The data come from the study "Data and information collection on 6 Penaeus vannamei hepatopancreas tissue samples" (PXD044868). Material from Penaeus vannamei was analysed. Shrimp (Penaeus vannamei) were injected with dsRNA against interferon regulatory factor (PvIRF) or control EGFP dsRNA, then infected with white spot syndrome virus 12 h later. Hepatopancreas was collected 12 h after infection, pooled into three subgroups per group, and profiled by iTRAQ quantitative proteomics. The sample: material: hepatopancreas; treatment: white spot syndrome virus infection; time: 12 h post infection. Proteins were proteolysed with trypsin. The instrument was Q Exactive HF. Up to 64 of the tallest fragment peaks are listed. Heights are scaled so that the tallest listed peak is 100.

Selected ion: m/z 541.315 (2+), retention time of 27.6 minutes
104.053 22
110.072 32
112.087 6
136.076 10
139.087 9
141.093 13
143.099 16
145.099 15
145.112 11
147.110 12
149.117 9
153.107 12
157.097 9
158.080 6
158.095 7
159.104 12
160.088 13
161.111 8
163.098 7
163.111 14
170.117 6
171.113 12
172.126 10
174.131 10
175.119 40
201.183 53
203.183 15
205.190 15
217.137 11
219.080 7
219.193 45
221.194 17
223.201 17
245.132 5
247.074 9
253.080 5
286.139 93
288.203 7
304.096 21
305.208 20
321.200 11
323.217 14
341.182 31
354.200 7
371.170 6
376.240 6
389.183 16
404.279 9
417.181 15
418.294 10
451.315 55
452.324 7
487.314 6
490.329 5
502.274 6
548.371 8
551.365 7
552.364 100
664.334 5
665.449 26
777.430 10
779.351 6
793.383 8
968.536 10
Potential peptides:
1. IGDMITK[iTRAQ8plex]	near certain, 99%
Mods: an iTRAQ 8-plex tag on K7; Monoisotopic mass: 1080.6156 Da; Matched intensity: 35%; Bonds covered: 6 of 6
Peak assignments: 104.05 = imm(M), 171.11 = b(2), 286.14 = b(3), 304.10 = int GDM, 389.18 = a(4), 417.18 = b(4), 451.32 = y(1), 552.36 = y(2), 665.45 = y(3), 968.54 = y(6)